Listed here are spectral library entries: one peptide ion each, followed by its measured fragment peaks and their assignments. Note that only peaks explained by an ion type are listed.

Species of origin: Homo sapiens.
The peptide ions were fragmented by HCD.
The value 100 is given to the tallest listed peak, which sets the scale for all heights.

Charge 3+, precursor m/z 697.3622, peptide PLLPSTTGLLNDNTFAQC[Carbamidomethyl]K
183.149   60 "a2"
211.144   100 "b2"
307.143   62 "y2"
324.228   44 "b3"
343.161   8 "internal-LND"
417.191   22 "y3-H2O"
418.177   34 "y3-NH3"
435.200   25 "y3"
506.239   82 "y4"
557.294   26 "internal-PSTTGL"
653.306   69 "y5"
749.418   20 "b8-H2O"
754.351   34 "y6"
767.429   81 "b8"
852.523   19 "a9"
862.506   8 "b9-H2O"
868.399   47 "y7"
880.510   72 "b9"
966.408   20 "y8-NH3"
983.422   43 "y8"
993.594   9 "b10"
1079.468   8 "y9-H2O"
1080.449   46 "y9-NH3"
1097.467   99 "y9"
1193.532   16 "y10-NH3"
1210.556   20 "y10"
ID confidence: 99%

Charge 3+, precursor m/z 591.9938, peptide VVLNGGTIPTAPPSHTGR
171.150   51 "a2"
199.145   43 "b2"
216.098   4 "internal-GGT"
228.135   9 "internal-LN"
239.115   4 "internal-HT"
252.135   9 "internal-PTA-H2O"
270.145   6 "internal-PTA"
312.227   4 "b3"
327.671   6 "y6^2"
330.142   10 "internal-NGGT"
376.197   58 "y7^2"
411.714   6 "y8^2"
501.761   5 "y10-H2O^2"
510.766   44 "y10^2"
557.279   4 "y5"
567.311   5 "y11^2"
624.342   4 "b7-NH3"
654.335   29 "y6"
674.853   3 "y14^2"
734.358   3 "y7-NH3"
751.386   78 "y7"
788.415   4 "y16^2"
822.423   15 "y8"
923.471   10 "y9"
1002.513   9 "y10-H2O"
1020.525   100 "y10"
1133.603   4 "y11"
ID confidence: 99%

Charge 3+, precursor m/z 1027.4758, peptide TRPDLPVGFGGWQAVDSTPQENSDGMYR
101.071   6 "immonium Q"
159.092   32 "immonium W"
175.119   11 "y1"
226.119   9 "internal-PQ"
241.130   19 "b2-NH3"
258.156   14 "b2"
338.181   8 "y2"
470.235   18 "b4"
526.244   27 "y4"
583.319   24 "b5"
641.277   5 "y5"
728.303   10 "y6"
779.442   27 "b7"
836.462   12 "b8"
842.349   18 "y7"
955.540   7 "a9"
971.389   16 "y8"
983.535   17 "b9"
1040.557   9 "b10"
1097.580   16 "b11"
1099.448   7 "y9"
1196.499   100 "y10"
1283.656   11 "b12"
1297.542   11 "y11"
1384.568   9 "y12"
1482.754   4 "b14"
1499.603   10 "y13"
ID confidence: 99%

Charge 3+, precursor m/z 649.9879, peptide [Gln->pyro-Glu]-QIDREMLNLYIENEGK
200.140   11 "internal-LN-CO"
204.135   10 "y2"
228.135   13 "internal-LN"
243.134   4 "internal-IE"
244.093   6 "internal-EN"
249.160   13 "internal-LY-CO"
277.156   6 "internal-LY"
315.166   8 "y3-H2O"
333.176   6 "y3"
378.671   3 "b6^2"
430.193   5 "y4-NH3"
435.212   3 "b7^2"
447.219   23 "y4"
486.220   5 "internal-IENE"
496.250   5 "b4"
548.775   21 "b9^2"
558.249   14 "y5-H2O"
576.262   49 "y5"
625.294   31 "b5"
689.347   91 "y6"
728.334   7 "a6"
756.334   78 "b6"
841.419   11 "a7"
852.408   72 "y7"
869.419   45 "b7"
955.468   5 "a8"
965.492   18 "y8"
983.460   100 "b8"
1068.545   18 "a9"
1079.535   15 "y9"
1096.543   44 "b9"
1242.582   8 "b10-NH3"
1259.611   13 "b10"
ID confidence: 99%

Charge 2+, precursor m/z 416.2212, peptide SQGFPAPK
120.081   11 "immonium F"
129.102   20 "y1-H2O"
130.086   5 "y1-NH3"
141.102   2 "internal-PA-CO"
147.112   11 "y1"
169.097   7 "internal-PA"
177.103   1 "internal-GF-CO"
198.087   6 "b2-H2O"
199.071   10 "b2-NH3"
205.096   1 "internal-GF"
206.631   2 "y4^2"
216.098   31 "b2"
226.154   23 "y2-H2O"
244.165   100 "y2"
255.109   2 "b3-H2O"
256.092   6 "b3-NH3"
273.118   8 "b3"
302.149   9 "internal-GFP"
315.201   7 "y3"
373.186   6 "internal-GFPA"
412.254   56 "y4"
559.321   6 "y5"
616.344   75 "y6"
727.376   18 "y7-NH3"
ID confidence: 99%

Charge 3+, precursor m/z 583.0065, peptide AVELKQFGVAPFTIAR
101.071   10 "immonium Q"
102.055   11 "immonium E"
120.081   78 "immonium F"
141.102   12 "internal-AP-CO"
143.118   53 "a2"
157.133   8 "internal-IA-CO"
169.097   7 "internal-AP"
171.113   28 "b2"
175.119   34 "y1"
185.128   15 "internal-IA"
187.143   7 "internal-TI-CO"
197.129   8 "internal-TI-H2O"
215.138   10 "internal-TI"
217.133   23 "internal-PF-CO"
245.127   11 "internal-PF"
300.153   14 "b3"
343.701   8 "y6-H2O^2"
346.176   11 "internal-PFT"
352.709   18 "y6^2"
359.240   7 "y3"
460.288   34 "y4"
607.357   42 "y5"
669.394   7 "b6"
687.378   7 "y6-NH3"
704.408   100 "y6"
775.447   20 "y7"
873.483   15 "b8"
931.539   10 "y9"
1078.604   8 "y10"
ID confidence: 99%